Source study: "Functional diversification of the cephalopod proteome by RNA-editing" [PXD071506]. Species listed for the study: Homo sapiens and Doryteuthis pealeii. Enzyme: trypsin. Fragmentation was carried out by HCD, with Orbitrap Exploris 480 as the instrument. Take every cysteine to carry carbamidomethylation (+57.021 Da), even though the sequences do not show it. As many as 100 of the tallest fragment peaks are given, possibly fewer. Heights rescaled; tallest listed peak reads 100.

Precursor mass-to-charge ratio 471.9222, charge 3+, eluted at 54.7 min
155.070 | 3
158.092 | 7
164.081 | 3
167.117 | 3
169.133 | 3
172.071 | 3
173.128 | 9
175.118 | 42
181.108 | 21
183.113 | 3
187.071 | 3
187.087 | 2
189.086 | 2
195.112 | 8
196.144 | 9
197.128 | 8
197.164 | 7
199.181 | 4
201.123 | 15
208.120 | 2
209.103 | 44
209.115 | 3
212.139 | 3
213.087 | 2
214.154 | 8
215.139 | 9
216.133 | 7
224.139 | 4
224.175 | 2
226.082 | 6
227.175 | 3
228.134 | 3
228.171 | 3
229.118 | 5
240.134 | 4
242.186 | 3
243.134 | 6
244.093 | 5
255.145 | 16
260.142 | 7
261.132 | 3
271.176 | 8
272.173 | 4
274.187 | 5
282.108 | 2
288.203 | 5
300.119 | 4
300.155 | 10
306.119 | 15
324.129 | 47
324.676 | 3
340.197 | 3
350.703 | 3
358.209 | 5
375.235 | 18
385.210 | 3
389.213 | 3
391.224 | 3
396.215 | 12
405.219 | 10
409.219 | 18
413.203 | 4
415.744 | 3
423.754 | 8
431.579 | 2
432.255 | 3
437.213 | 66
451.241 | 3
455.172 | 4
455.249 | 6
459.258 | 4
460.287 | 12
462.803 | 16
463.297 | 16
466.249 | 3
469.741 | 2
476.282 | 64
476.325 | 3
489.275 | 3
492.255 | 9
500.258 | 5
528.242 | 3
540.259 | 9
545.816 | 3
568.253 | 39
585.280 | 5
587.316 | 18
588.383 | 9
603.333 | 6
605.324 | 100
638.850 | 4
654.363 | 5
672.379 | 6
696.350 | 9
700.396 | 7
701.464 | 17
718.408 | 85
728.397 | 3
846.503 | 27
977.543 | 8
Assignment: HADIMKLETSIR 0.99
Mods: none
Calculated monoisotopic mass: 1412.7446 Da
Matched intensity: 73%
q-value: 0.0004
Measured neutral mass: 1412.745 Da
Interpreted peaks:
* 158.092 = y1-NH3
* 173.128 = SI-CO internal
* 175.118 = y1
* 181.108 = a2
* 183.113 = SI-H2O internal
* 187.071 = AD internal
* 189.086 = TS internal
* 201.123 = SI internal
* 209.103 = b2
* 215.139 = LE-CO internal
* 229.118 = DI internal
* 242.186 = KL internal
* 243.134 = LE internal
* 260.142 = MK internal
* 271.176 = y2-NH3
* 288.203 = y2
* 300.155 = ADI internal
* 306.119 = b3-H2O
* 324.129 = b3
* 350.703 = y6-H2O(2+)
* 358.209 = y3-NH3
* 375.235 = y3
* 396.215 = b7-H2O(2+)
* 405.219 = b7(2+)
* 409.219 = a4
* 423.754 = y7(2+)
* 437.213 = b4
* 459.258 = y4-NH3
* 466.249 = prec-NH3(3+)
* 469.741 = b8(2+)
* 476.282 = y4
* 489.275 = y8(2+)
* 540.259 = a5
* 545.816 = y9(2+)
* 568.253 = b5
* 587.316 = y5-H2O
* 603.333 = y10(2+)
* 605.324 = y5
* 638.850 = y11(2+)
* 696.350 = b6
* 700.396 = y6-H2O
* 718.408 = y6
* 846.503 = y7
* 977.543 = y8